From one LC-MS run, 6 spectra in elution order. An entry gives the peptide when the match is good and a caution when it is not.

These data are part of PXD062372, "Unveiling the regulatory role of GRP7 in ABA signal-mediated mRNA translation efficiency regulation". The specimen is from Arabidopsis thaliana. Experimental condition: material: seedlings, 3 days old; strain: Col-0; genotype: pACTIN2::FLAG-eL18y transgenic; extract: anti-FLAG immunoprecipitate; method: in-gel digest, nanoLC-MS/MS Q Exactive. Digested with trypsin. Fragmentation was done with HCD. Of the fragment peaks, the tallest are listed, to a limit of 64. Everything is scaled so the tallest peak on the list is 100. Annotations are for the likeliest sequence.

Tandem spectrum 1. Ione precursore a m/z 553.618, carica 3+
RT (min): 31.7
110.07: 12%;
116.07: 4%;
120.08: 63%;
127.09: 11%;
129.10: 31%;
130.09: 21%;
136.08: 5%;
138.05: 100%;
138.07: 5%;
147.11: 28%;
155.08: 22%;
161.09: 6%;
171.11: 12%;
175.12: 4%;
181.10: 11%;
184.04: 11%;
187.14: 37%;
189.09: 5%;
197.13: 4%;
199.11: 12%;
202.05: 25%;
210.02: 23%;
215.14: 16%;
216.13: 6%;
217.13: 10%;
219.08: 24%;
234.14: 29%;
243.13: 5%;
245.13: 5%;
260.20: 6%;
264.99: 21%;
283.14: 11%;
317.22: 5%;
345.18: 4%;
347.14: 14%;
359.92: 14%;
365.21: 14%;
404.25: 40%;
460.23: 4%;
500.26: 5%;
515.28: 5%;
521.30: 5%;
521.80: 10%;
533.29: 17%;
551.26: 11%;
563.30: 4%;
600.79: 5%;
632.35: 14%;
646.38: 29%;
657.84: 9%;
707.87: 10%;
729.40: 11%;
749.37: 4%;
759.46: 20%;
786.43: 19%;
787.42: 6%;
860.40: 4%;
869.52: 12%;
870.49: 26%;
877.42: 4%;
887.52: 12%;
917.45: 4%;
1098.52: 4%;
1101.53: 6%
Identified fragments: {"147.11": "y1 +K", "234.14": "y2 +S", "563.30": "y5 +SLE", "749.37": "y6 +E[Carbamidomethyl]", "877.42": "y7 +Q", "1101.53": "y9 +SH", "551.26": "y9^2", "600.79": "y10^2 +V", "707.87": "y12^2 +TL", "245.13": "b2 +FP", "129.10": "y1-H2O", "130.09": "y1-NH3", "216.13": "y2-H2O", "345.18": "y3-H2O", "860.40": "y7-NH3", "217.13": "a2", "110.07": "imm H", "120.08": "imm F"}
Rank 1: FPTLVSHQE[Carbamidomethyl]SLESK - 0.60; FPTLVSHQESLE[Carbamidomethyl]SK - 0.10

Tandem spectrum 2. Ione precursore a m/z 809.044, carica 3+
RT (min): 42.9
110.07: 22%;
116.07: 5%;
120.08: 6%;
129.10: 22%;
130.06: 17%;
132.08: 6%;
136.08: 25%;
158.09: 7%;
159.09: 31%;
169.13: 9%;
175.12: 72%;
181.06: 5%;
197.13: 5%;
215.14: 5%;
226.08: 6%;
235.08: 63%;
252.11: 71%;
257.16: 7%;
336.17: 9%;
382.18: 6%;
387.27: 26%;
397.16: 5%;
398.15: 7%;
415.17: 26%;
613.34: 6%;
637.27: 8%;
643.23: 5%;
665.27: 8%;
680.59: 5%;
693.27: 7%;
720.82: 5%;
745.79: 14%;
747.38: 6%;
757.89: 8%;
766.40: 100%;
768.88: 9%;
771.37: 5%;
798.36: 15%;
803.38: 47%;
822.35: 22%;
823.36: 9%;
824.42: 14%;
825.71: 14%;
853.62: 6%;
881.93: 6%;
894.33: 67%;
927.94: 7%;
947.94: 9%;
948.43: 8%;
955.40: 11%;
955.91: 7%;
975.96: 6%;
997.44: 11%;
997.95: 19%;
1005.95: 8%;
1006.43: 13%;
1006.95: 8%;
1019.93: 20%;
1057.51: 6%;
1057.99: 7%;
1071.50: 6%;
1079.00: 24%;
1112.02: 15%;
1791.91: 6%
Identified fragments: {"175.12": "y1 +R", "387.27": "y3 +LV", "766.40": "y13^2", "252.11": "b2 +NH", "415.17": "b3 +Y", "665.27": "b5 +VE[Cation:Na]", "894.33": "b8 +GGD", "1019.93": "b18^2", "158.09": "y1-NH3", "257.16": "y2-NH3", "613.34": "y5-NH3", "757.89": "y13-NH3^2", "947.94": "y17-NH3^2", "1079.00": "y19-NH3^2", "235.08": "b2-NH3", "397.16": "b3-H2O", "398.15": "b3-NH3", "637.27": "a5", "803.38": "precursor-NH3^3", "110.07": "imm H", "120.08": "imm F", "136.08": "imm Y"}
Rank 1: NHYVEGGDAGNRENFINELVR with a sodium ion in place of a proton (+21.982 Da); the site is not settled - 0.40

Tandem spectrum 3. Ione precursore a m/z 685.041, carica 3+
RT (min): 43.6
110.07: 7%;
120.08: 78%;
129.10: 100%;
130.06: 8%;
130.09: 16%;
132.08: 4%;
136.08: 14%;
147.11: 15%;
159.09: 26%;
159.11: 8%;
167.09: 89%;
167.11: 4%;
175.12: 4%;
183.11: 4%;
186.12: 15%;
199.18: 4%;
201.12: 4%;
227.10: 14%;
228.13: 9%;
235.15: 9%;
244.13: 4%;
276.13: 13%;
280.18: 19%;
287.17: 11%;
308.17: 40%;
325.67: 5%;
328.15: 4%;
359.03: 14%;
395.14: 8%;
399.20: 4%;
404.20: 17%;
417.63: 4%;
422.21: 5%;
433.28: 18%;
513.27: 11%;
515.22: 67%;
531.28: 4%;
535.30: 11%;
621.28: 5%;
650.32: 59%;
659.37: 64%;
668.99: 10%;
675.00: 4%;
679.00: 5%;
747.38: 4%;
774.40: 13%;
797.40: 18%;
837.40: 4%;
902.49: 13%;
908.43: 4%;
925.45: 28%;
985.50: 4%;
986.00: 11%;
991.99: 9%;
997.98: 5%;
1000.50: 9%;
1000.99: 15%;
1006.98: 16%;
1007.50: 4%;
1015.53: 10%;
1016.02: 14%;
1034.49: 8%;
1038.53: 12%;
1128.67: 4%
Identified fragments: {"147.11": "y1 +K", "433.28": "y4 +TGK", "659.37": "y6 +PE", "774.40": "y7 +D", "902.49": "y8 +K", "1128.67": "y10 +LI", "308.17": "b2 +H[Carbamidomethyl]L", "422.21": "b3 +N", "535.30": "b4 +L", "650.32": "b5 +D", "325.67": "b5^2", "797.40": "b6 +F", "399.20": "b6^2", "925.45": "b7 +Q", "1038.53": "b8 +L", "129.10": "y1-H2O", "130.09": "y1-NH3", "404.20": "b3-H2O", "908.43": "b7-NH3", "167.09": "a1", "280.18": "a2", "186.12": "internal GK", "227.10": "internal PE", "228.13": "internal LN", "244.13": "internal KD", "276.13": "internal FQ", "287.17": "internal TGK", "328.15": "internal PET", "513.27": "internal PETGK", "110.07": "imm H", "120.08": "imm F"}
Rank 1: H[Carbamidomethyl]LNLDFQLIKDPETGKK - 0.50; [Carbamidomethyl]-HLNLDFQLIKDPETGKK - 0.25

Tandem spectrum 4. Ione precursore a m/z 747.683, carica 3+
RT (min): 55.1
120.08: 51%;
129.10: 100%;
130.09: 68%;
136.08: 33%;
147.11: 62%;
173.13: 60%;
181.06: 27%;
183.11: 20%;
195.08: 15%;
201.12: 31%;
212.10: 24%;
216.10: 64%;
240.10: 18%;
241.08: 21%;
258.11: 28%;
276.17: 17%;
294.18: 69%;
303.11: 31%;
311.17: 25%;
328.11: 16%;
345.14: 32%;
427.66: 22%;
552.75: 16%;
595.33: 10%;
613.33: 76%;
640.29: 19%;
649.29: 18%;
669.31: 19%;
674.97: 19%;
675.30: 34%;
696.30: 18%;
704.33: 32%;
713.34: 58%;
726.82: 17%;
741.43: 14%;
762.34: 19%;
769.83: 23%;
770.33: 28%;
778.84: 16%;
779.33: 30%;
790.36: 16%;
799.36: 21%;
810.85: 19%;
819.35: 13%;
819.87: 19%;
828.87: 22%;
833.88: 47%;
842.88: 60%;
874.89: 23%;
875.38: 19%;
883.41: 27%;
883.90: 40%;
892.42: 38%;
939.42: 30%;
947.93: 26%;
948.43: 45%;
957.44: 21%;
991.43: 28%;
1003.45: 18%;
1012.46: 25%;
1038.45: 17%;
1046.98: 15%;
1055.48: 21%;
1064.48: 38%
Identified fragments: {"147.11": "y1 +K", "294.18": "y2 +F", "613.33": "y5 +GYV", "741.43": "y6 +K", "1055.48": "y8 +E[Cation:Ca]F", "713.34": "y12^2", "799.36": "y14^2 +GD", "842.88": "y15^2 +S", "892.42": "y16^2 +V", "1064.48": "y19^2 +SQE", "201.12": "b2 +IS", "129.10": "y1-H2O", "130.09": "y1-NH3", "276.17": "y2-H2O", "1038.45": "y8-NH3", "669.31": "y11-NH3^2", "704.33": "y12-H2O^2", "762.34": "y13-NH3^2", "790.36": "y14-H2O^2", "833.88": "y15-H2O^2", "883.41": "y16-H2O^2", "883.90": "y16-NH3^2", "947.93": "y17-H2O^2", "948.43": "y17-NH3^2", "1012.46": "y18-NH3^2", "183.11": "b2-H2O", "311.17": "b3-H2O", "173.13": "a2", "216.10": "internal SQ", "240.10": "internal QE-H2O", "258.11": "internal QE", "345.14": "internal SQE", "120.08": "imm F", "136.08": "imm Y"}
Rank 1: ISQEVSGDALGEEFKGYVFK and a calcium ion in place of two protons (+37.947 Da), position not fixed by the fragments - 0.45; LSQEVSGDALGEEFKGYVFK + a calcium ion in place of two protons (+37.947 Da) (site open) - 0.45

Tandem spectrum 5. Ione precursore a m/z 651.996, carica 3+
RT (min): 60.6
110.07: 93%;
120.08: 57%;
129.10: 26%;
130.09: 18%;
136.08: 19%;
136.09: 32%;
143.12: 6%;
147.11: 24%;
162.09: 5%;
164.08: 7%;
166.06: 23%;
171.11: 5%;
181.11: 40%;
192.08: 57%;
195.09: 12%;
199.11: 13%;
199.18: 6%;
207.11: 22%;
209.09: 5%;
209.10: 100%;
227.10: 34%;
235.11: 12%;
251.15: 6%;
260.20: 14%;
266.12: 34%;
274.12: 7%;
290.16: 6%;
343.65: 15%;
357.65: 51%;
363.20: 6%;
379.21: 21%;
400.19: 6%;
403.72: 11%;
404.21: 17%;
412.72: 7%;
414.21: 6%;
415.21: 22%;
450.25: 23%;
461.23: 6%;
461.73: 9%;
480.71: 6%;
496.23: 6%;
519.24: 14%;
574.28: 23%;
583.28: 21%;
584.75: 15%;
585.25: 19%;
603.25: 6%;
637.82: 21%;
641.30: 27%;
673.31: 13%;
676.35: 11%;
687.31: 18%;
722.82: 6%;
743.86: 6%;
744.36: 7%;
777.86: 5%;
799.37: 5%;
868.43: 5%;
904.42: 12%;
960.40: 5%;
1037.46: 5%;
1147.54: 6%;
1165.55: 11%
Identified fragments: {"147.11": "y1 +K", "260.20": "y2 +I", "1165.55": "y9", "583.28": "y9^2", "209.10": "b2 +AH", "266.12": "b3 +G", "379.21": "b4 +L", "450.25": "b5 +A", "676.35": "b7 +PE", "584.75": "b11^2", "641.30": "b12^2 +L", "722.82": "b13^2 +Y", "129.10": "y1-H2O", "130.09": "y1-NH3", "1147.54": "y9-H2O", "574.28": "y9-H2O^2", "743.86": "y12-H2O^2", "744.36": "y12-NH3^2", "181.11": "a2", "143.12": "internal GL-CO", "171.11": "internal GL", "195.09": "internal HG", "199.11": "internal PE-CO", "227.10": "internal PE", "251.15": "internal HL", "414.21": "internal LYH", "110.07": "imm H", "136.08": "imm Y"}
Rank 1: AHGLAPEIPEDLYHLIK and a calcium ion in place of two protons (+37.947 Da), position not fixed by the fragments - 0.90

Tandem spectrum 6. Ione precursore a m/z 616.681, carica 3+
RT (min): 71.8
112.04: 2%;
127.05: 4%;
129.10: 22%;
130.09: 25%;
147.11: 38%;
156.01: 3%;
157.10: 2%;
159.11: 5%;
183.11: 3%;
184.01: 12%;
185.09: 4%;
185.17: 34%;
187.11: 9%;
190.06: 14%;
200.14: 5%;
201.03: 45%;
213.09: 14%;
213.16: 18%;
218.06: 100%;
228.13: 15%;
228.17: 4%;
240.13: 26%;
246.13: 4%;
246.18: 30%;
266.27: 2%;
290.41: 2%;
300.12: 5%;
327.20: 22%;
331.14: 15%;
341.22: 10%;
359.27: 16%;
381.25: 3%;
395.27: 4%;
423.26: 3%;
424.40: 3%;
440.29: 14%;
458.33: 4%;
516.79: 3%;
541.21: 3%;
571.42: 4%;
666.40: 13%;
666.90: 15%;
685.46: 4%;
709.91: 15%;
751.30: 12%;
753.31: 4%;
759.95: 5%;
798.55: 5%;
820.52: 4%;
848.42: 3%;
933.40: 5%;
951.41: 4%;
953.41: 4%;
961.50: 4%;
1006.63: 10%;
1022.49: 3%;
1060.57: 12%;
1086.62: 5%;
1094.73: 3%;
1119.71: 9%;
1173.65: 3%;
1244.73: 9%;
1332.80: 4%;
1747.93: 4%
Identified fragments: {"147.11": "y1 +K", "246.18": "y2 +V", "359.27": "y3 +I", "458.33": "y4 +V", "571.42": "y5 +L", "685.46": "y6 +N", "798.55": "y7 +L", "666.40": "y12^2", "709.91": "y13^2 +S", "218.06": "b2 +GC[Carbamidomethyl]", "331.14": "b3 +I", "751.30": "b7", "951.41": "b9 +LS", "129.10": "y1-H2O", "130.09": "y1-NH3", "228.17": "y2-H2O", "933.40": "b9-H2O", "190.06": "a2", "157.10": "internal SP-CO", "159.11": "internal VS-CO", "185.09": "internal SP", "185.17": "internal IV-CO", "187.11": "internal VS", "200.14": "internal LN-CO", "213.16": "internal IV", "228.13": "internal LN", "327.20": "internal VLN", "341.22": "internal LNL", "440.29": "internal VLNL", "666.90": "y12^2 M+1"}
Rank 1: GC[Carbamidomethyl]IVSPDLSVLNLVIVK and a sodium ion in place of a proton (+21.982 Da), position not fixed by the fragments - 0.90